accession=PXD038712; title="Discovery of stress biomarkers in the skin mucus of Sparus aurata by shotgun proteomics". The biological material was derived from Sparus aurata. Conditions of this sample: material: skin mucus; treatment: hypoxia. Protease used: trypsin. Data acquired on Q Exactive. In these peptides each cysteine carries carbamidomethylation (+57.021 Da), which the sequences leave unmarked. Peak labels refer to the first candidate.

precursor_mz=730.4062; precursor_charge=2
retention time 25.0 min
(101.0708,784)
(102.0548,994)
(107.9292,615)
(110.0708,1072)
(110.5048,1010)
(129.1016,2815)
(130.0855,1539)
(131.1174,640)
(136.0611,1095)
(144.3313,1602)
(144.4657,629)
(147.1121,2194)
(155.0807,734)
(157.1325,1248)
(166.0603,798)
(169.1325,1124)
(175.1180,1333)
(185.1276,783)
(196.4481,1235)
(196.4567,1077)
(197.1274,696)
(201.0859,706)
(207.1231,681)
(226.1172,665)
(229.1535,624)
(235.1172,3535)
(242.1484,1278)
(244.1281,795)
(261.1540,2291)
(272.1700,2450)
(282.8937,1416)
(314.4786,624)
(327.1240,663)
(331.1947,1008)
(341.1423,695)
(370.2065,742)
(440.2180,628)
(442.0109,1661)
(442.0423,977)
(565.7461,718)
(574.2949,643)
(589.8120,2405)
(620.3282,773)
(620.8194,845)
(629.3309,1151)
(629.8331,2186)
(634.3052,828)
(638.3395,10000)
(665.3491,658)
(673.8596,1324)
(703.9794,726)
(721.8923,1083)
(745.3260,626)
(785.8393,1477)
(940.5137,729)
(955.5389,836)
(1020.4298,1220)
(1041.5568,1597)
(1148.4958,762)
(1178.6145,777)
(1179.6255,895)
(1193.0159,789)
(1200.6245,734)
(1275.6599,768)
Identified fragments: immonium E = 102.05; immonium H = 110.07; y1-H2O = 129.10; y1-NH3 = 130.09; y1 = 147.11; a2 = 157.13; b2 = 185.13; int(PH-CO) = 207.12; int(PH) = 235.12; y2-NH3 = 244.13; y2 = 261.15; int(PEN) = 341.14; y10++ = 589.81; y11-H2O++ = 629.33; y11-NH3++ = 629.83; y11++ = 638.34; y12-NH3++ = 665.35; y12++ = 673.86; p-NH3++ = 721.89; y8 = 940.51; b9-H2O = 955.54; y9 = 1041.56; y10 = 1178.61; y10 iso1 = 1179.63; y11 = 1275.66
Best match: IAPHTVRPTPENK
ID confidence: almost certain
Modifications: none
Molecular formula: C64H106N20O19
Calculated monoisotopic mass: 1458.7943 Da
Matched intensity: 54%
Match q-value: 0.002
Protein: Zinc finger protein 185 with LIM domain (znf185, A0A671VRK1)
Precursor neutral mass: 1458.798 Da
Stretches of unproven order: V6-E11